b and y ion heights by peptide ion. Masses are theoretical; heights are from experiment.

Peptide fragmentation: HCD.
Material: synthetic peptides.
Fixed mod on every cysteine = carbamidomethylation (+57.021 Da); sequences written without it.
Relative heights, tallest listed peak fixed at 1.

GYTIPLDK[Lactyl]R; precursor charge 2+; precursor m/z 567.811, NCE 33
175.119 0.04 "y1"; 221.092 0.15 "b2"
322.140 0.25 "b3"; 350.703 0.12 "y5^2"
375.235 0.31 "y2"; 407.245 0.01 "y6^2"
490.262 0.04 "y3"; 603.346 0.04 "y4"
700.399 1.00 "y5"; 813.483 0.06 "y6"
914.531 0.08 "y7"

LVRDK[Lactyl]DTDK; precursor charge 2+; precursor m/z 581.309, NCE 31
147.113 1.00 "y1"; 213.160 0.07 "b2"
262.140 0.37 "y2"; 342.706 0.01 "b5^2"
363.187 0.73 "y3"; 369.261 0.08 "b3"
400.219 0.05 "b6^2"; 450.743 0.04 "b7^2"
484.288 0.29 "b4"; 524.767 0.08 "y8^2"
678.330 0.16 "y5"; 684.404 0.12 "b5"
793.357 0.05 "y6"; 799.431 0.75 "b6"
900.479 0.12 "b7"; 949.458 0.07 "y7"
1015.505 0.74 "b8"; 1048.527 0.01 "y8"

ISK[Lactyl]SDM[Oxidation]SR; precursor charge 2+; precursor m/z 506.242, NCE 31
175.119 0.16 "y1"; 201.123 0.30 "b2"
262.151 0.06 "y2"; 401.239 0.06 "b3"
406.184 0.33 "y6^2"; 409.186 0.13 "y3"
419.187 0.01 "b7^2"; 449.700 0.27 "y7^2"
524.213 0.19 "y4"; 611.245 1.00 "y5"
811.361 0.36 "y6"; 898.393 0.65 "y7"